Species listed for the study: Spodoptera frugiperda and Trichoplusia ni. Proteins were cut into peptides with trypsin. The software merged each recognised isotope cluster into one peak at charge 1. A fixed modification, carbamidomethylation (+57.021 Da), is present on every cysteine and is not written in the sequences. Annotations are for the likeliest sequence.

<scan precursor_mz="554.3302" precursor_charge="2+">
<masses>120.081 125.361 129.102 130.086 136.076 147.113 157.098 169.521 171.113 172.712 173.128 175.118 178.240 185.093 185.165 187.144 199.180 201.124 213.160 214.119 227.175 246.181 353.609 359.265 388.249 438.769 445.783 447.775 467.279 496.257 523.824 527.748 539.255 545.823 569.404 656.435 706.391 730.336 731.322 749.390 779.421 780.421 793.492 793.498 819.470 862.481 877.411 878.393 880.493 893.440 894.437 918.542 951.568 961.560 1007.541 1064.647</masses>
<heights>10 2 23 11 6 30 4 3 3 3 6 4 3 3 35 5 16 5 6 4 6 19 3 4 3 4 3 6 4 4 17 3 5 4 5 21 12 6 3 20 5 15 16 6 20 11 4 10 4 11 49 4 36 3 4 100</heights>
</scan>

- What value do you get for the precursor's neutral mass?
  1106.646 Da, which is the difference m/z − 1.00728 multiplied by 2.

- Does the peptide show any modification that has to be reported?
  Yes. Modification list: carbamylation on the N-terminus.

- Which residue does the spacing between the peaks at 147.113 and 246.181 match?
  For a gap of 99.068, the match is valine (V), with residue mass 99.068.

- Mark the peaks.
  129.102: a1
130.086: y1-NH3
147.113: y1
157.098: b1
214.119: b2
246.181: y2
359.265: y3
388.249: y7-H2O++
438.769: y8-H2O++
447.775: y8++
467.279: y9-H2O++
539.255: b5
545.823: precursor-NH3++
569.404: y5
656.435: y6
749.390: b7
793.492: y7
862.481: b8
951.568: y9
961.560: b9

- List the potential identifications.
  (carb)-IGTHSPLIVK
ID confidence: 85%
Not ruled out: none of these (confidence 15%)

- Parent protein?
  Probable enoyl-CoA hydratase, mitochondrial (SFRICE_003762, A0A2H1VHS6, Spodoptera frugiperda), residues 230 to 239 (other genes whose proteins hold it: 2).